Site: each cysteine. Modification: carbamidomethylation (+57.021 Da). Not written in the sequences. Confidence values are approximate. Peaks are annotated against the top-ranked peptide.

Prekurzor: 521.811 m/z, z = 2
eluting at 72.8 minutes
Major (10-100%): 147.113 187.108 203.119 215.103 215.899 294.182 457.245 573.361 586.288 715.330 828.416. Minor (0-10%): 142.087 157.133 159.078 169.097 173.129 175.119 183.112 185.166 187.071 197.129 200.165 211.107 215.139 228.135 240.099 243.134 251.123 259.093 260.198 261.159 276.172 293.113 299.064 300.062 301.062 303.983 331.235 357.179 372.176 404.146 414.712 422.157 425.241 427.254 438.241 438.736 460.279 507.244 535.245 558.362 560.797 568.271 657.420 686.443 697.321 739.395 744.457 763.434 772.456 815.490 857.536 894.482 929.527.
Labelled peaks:
- 147.113: y1
- 260.198: y2
- 331.235: y3
- 460.279: y4
- 573.361: y5
- 686.443: y6
- 815.490: y7
- 929.527: y8
- 228.135: b2
- 357.179: b3
- 211.107: b2-NH3
Matches:
* LNELLEAIK 0.90
Mods: none | Elemental formula: C47H83N11O15 | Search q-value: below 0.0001 | Protein: Arf-GAP with SH3 domain, ANK repeat and PH domain-containing protein 1 (ASAP1, O97902) | Residues: 567-575 | Species: Bos taurus | Observed mass: 1041.607 Da
Probably co-isolated: DVIEEYFK, charge 2, m/z 521.76; its peaks: b2 215.103, y2 294.182, y3 457.245, y4 586.288, y5 715.330, y6 828.416

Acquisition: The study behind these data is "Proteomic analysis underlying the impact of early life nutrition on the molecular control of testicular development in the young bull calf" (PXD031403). The material is from Bos taurus. Sample conditions: material: testes parenchyma. The proteins had been digested by trypsin. Fragmentation: HCD; instrument: Q Exactive.